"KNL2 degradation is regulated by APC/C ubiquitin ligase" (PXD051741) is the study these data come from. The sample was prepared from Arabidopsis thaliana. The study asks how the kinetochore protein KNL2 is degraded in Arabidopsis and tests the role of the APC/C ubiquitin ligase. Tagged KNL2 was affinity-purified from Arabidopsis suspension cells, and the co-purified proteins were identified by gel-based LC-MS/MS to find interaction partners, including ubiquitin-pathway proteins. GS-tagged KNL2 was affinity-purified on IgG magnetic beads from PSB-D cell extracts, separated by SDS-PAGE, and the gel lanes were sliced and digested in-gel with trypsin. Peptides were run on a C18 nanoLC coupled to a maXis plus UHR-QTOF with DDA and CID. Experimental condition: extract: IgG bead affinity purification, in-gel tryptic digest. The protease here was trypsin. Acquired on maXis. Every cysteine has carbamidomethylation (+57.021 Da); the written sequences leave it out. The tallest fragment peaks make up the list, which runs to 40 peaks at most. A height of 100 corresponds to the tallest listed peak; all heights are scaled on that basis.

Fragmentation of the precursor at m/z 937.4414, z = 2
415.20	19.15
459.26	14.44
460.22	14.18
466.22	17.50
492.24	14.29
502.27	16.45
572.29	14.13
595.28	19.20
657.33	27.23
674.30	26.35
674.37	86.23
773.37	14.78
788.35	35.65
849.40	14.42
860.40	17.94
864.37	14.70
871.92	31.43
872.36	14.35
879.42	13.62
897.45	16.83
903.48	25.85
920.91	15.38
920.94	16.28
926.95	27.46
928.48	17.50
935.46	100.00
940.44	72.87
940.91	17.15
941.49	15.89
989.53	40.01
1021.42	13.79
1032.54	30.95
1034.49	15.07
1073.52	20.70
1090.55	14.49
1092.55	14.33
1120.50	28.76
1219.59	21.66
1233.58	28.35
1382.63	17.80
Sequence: SLGYAYVNFANPEDASR (high)
PTMs: none
Molecular formula: C83H120N22O28
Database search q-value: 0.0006
Order not shown by the fragments: S1-A5, Y6-V7, N8-A10, P12-R17
Fragment matches:
415.20	19.15 ?
459.26	14.44 ?
460.22	14.18 ?
466.22	17.50 ?
492.24	14.29 b5
502.27	16.45 ?
572.29	14.13 ?
595.28	19.20 ?
657.33	27.23 ?
674.30	26.35 y6
674.37	86.23 ?
773.37	14.78 ?
788.35	35.65 y7
849.40	14.42 ?
860.40	17.94 ?
864.37	14.70 ?
871.92	31.43 ?
872.36	14.35 ?
879.42	13.62 ?
897.45	16.83 ?
903.48	25.85 ?
920.91	15.38 ?
920.94	16.28 ?
926.95	27.46 ?
928.48	17.50 ?
935.46	100.00 ?
940.44	72.87 ?
940.91	17.15 ?
941.49	15.89 ?
989.53	40.01 ?
1021.42	13.79 ?
1032.54	30.95 ?
1034.49	15.07 ?
1073.52	20.70 ?
1090.55	14.49 ?
1092.55	14.33 ?
1120.50	28.76 y10
1219.59	21.66 ?
1233.58	28.35 ?
1382.63	17.80 y12